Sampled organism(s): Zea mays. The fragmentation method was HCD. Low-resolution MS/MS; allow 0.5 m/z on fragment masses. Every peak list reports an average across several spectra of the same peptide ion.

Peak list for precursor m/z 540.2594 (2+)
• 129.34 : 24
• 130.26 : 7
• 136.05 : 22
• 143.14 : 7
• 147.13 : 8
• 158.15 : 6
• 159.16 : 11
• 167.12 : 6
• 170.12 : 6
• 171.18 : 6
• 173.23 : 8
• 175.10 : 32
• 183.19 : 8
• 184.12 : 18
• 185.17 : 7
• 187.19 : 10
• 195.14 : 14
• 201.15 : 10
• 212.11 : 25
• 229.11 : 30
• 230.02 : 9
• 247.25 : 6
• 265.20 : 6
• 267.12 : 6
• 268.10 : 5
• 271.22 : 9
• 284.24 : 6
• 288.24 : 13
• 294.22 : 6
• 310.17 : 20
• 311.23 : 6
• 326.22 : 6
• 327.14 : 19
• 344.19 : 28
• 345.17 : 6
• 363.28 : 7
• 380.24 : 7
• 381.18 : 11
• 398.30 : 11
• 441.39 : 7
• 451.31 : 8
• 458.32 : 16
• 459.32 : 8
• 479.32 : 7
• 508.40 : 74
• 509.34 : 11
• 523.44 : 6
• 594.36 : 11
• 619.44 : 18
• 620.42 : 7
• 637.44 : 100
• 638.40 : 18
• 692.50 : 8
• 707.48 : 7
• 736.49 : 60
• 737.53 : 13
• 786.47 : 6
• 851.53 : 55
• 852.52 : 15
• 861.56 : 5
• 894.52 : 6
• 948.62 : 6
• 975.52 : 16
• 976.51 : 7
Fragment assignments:
immonium Y	136.05
y1-NH3	158.15
y1	175.10
a2	201.15
b2-NH3	212.11
b2	229.11
y2-NH3	271.22
y2	288.24
b3-H2O	326.22
b3-NH3	327.14
b3	344.19
y3	451.31
y4	508.40
y4 isotope	509.34
y5-H2O	619.44
y5	637.44
y5 isotope	638.40
y6	736.49
y6 isotope	737.53
y7	851.53
y7 isotope	852.52
Candidate peptides:
1. NNDVEGYLR, 99%
Mods: none; Monoisotopic mass: 1078.5043 Da; Order not shown by the fragments: none